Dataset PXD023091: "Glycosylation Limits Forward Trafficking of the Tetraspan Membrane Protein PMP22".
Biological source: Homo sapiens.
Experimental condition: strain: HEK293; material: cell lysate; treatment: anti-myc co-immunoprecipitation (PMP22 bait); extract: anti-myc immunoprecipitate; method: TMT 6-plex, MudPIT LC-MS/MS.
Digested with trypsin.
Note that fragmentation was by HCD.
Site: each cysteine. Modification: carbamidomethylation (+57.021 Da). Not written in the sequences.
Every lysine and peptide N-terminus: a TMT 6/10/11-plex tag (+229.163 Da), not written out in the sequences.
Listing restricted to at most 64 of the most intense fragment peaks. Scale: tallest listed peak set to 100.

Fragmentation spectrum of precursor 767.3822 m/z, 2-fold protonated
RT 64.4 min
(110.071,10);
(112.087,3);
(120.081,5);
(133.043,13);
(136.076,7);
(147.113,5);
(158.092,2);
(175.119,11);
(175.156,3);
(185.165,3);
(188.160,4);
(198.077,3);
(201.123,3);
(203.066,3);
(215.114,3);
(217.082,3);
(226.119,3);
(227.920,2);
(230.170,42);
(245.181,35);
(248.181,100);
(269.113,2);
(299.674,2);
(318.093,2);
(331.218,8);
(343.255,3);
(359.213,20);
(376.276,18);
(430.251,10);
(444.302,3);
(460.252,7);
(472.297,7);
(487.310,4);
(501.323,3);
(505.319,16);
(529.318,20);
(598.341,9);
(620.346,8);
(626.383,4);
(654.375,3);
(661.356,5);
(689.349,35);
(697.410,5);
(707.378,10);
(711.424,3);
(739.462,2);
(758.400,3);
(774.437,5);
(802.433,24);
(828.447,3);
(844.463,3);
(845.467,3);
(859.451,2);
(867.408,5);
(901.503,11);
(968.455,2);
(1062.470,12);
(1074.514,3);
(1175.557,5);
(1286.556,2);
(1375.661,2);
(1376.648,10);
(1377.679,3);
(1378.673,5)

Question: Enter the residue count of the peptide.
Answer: Peptide length = 11 residues.

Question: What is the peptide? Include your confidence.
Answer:
* ELPQMMDEVGR, probability 99%

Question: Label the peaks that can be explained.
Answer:
- 175.119: y1
- 460.252: y4
- 1062.470: y9
- 1175.557: y10
- 359.213: b1
- 472.297: b2
- 697.410: b4
- 828.447: b5
- 1074.514: b7
- 158.092: y1-NH3
- 215.114: y2-NH3
- 331.218: a1
- 444.302: a2
- 112.087: immonium R-NH3
- 230.170: cleaved tag